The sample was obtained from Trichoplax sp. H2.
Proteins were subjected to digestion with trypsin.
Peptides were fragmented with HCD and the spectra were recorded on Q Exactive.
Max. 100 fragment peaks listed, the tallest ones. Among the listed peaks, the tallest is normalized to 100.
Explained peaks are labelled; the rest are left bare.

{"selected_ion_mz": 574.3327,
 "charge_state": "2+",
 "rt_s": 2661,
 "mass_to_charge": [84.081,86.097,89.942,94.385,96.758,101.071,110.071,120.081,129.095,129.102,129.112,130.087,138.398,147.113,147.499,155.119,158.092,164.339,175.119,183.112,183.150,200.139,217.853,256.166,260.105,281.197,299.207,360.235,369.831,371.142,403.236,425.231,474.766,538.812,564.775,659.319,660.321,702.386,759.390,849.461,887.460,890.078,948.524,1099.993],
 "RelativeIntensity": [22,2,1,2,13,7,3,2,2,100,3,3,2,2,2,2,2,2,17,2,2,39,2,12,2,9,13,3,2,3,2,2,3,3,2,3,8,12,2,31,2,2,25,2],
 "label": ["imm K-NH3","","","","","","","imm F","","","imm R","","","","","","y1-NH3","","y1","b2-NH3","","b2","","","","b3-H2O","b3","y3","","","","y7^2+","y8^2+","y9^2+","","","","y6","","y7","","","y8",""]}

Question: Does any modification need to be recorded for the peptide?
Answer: No.

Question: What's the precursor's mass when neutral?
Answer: 1146.651 Da; that is (m/z − 1.00728) times 2.

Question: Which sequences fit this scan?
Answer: AKVFENVGKR
Conf.: 99%

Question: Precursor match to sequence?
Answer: By calculation the m/z is 574.3327, which means an error of -0.1 ppm.

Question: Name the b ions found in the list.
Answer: b2 and b3.

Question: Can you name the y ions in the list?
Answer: y1, y3, y6, y7, y8 and y9.